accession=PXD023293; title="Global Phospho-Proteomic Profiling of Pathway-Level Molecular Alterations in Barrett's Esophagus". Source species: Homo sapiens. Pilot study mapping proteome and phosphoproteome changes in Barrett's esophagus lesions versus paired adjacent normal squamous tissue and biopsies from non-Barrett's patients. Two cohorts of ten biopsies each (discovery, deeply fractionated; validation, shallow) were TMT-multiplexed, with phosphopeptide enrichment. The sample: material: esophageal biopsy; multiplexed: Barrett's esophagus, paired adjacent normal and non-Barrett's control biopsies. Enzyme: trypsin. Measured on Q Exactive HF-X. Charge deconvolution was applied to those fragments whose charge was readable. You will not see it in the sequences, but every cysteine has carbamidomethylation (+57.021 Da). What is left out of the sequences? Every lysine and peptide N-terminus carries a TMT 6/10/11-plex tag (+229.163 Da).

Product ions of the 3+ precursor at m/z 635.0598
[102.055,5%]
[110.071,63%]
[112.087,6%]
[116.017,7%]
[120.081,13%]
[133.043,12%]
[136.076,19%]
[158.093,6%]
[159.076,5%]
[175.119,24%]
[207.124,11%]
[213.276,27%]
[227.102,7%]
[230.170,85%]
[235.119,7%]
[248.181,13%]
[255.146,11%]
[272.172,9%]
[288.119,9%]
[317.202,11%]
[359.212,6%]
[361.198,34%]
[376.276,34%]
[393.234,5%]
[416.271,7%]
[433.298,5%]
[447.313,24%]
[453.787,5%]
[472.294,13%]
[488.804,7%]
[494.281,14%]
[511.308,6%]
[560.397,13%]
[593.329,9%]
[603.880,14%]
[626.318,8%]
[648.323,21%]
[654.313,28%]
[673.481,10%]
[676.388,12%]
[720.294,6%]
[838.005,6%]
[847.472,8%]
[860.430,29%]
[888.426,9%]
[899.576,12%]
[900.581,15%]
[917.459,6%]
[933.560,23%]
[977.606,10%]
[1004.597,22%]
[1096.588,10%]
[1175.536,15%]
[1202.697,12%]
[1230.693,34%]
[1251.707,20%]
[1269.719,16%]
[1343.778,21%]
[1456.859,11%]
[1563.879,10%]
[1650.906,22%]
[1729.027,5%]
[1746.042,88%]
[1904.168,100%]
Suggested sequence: SVCKAPELLAK
Match confidence: 99%
Chemical formula: C77[13C]12H154N17[15N]3O22S
Error: -0.3 ppm
Explained intensity: 30%
Cleavages seen: 8 of 10
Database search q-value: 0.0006
Protein: Cullin-2 (CUL2, Q13617)
Protein positions: 383-393
Taxon: Homo sapiens
Peaks accounted for: 102.055: Imm-E | 133.043: Imm-C(cam) | 230.170: whole tag | 317.202: b1 | 376.276: y1 | 416.271: b2 | 447.313: y2 | 560.397: y3 | 673.481: y4 | 899.576: y6 | 933.560: b4 | 1004.597: b5 | 1202.697: a7 | 1230.693: b7 | 1343.778: b8 | 1456.859: b9